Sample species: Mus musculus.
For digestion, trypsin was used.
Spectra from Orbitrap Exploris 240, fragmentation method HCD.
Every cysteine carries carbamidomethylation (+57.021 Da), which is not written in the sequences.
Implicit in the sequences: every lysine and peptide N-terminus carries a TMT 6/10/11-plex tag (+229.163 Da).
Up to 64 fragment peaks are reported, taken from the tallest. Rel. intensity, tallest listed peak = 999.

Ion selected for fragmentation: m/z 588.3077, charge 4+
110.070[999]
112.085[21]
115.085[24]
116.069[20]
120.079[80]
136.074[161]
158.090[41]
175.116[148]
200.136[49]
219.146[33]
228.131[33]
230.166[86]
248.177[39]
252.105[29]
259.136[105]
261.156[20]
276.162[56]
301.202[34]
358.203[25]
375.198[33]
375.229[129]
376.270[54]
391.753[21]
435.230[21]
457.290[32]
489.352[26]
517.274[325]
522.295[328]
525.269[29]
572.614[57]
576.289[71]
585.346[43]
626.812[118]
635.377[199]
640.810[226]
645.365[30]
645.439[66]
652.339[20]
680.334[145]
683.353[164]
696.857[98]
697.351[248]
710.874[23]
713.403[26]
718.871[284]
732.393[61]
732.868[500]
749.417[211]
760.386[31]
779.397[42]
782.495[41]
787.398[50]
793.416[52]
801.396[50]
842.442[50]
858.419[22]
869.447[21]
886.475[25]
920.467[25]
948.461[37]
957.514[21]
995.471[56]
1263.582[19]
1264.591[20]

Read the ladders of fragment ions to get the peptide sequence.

The precursor sits at m/z 588.3077 with charge 4+, so the neutral mass is 2349.202 Da.

y series, read from the C-terminus, starting from water plus a proton (19.018):
y1 175.116: +156.098 = R
y2 276.162: +101.046 = T
y3 375.229: +99.067 = V
y4 522.295: +147.066 = F
y5 635.377: +113.082 = L/I
y6 749.417: +114.040 = N
y7 886.475: +137.058 = H
y8 957.514: +71.039 = A
Remainder from the last y ion to MH+: 1392.69 = a gap (residues unknown)

From a start of one proton (1.007), the b ions read from the N-terminal end:
b1 301.202: +300.195 = A with the terminal +229.16
b3 517.274: +216.072 = a gap that may be D + T, or E + S (this step gives no order)
b4 680.334: +163.060 = Y
b5 793.416: +113.082 = L/I
b7 995.471: +202.055 = a gap that may be D + S (this step gives no order)

The complement of y 957.514 lies 398.23 from b 995.471: a gap (residues unknown)

Partial sequence: A{216.072}YL{202.055}{398.23}AHNLFVTR. Each L may be isoleucine.

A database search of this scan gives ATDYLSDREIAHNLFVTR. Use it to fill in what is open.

216.072 Da is TD, whose residues add up to 216.075.
202.055 Da is SD, whose residues add up to 202.059.
398.23 Da is REI, whose residues add up to 398.228.
Whole peptide: calculated 2349.228 Da, measured 2349.202.

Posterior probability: 0.99
Marked peaks:
110.070 imm(H)
112.085 imm(R-NH3)
120.079 imm(F)
136.074 imm(Y)
158.090 y1-NH3
175.116 y1
200.136 internal NL-CO
228.131 internal NL
230.166 tag ion
252.105 internal HN
259.136 y2-NH3
261.156 internal LF
276.162 y2
301.202 b1
358.203 y3-NH3
375.198 internal NLF
375.229 y3
435.230 y7-NH3++
517.274 b3
522.295 y4
572.614 b13+++
576.289 b8++
635.377 y5
640.810 b9++
652.339 a4
680.334 b4
697.351 b10++
732.393 y6-NH3
732.868 b11++
749.417 y6
779.397 y13++
793.416 b5
801.396 b12++
858.419 b13++
869.447 y7-NH3
886.475 y7
957.514 y8
995.471 b7
1263.582 b9-NH3
1264.591 b9-NH3 isotope